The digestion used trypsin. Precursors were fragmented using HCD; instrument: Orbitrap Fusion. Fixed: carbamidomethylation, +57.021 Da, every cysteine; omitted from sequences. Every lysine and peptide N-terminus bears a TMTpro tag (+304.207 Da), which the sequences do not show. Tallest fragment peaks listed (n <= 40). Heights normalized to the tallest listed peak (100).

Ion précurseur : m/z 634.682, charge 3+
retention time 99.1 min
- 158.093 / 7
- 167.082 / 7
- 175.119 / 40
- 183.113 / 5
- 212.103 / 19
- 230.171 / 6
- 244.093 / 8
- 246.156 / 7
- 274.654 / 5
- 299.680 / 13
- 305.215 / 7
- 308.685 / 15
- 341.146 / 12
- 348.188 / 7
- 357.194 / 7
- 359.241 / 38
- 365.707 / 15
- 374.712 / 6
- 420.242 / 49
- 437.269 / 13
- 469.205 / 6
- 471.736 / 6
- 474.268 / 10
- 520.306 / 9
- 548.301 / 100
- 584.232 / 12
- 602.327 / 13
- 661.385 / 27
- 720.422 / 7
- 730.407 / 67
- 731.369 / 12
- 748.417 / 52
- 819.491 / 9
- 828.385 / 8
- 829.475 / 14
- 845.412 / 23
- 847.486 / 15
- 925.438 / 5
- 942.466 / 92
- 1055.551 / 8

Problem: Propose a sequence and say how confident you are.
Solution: DQISVLPNEQDLAR [99%]

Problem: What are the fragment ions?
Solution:
mz,ion
158.093,y1-NH3
175.119,y1
212.103,int PN
244.093,int NE
246.156,y2
305.215,tag ion
341.146,int PNE
359.241,y3
420.242,b1
469.205,int PNEQ
471.736,y8(2+)
474.268,y4
520.306,a2
548.301,b2
584.232,int PNEQD
602.327,y5
661.385,b3
720.422,a4
730.407,b4-H2O
731.369,y6
748.417,b4
819.491,a5
828.385,y7-NH3
829.475,b5-H2O
845.412,y7
847.486,b5
925.438,y8-NH3
942.466,y8
1055.551,y9

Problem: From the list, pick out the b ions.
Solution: b1, b2, b3, b4 and b5.